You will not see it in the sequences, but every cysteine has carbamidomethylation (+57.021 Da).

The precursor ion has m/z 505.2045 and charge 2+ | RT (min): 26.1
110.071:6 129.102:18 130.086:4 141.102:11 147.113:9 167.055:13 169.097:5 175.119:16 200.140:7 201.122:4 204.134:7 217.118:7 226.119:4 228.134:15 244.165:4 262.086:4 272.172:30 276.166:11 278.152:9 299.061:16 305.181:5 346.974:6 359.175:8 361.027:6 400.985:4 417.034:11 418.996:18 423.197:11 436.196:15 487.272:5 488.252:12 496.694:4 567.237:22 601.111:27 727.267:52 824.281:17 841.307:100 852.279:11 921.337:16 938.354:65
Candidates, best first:
  APNCMCTR, probability 99%
Elemental formula: C37H64N14O13S3 | Calculated monoisotopic mass: 1008.3939 Da | Error: +0.5 ppm | Bonds covered: 7 of 7 | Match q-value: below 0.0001 | Residues the ladder does not order: none
Assigned peaks:
141.102: a2
169.097: b2
175.119: y1
262.086: int(CT)
276.166: y2
436.196: y3
496.694: precursor-NH3++
567.237: y4
727.267: y5
824.281: y6-NH3
841.307: y6
921.337: y7-NH3
938.354: y7

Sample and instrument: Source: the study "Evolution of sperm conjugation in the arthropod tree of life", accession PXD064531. The proteins had been digested by trypsin. Instrument of acquisition: Orbitrap Fusion Lumos.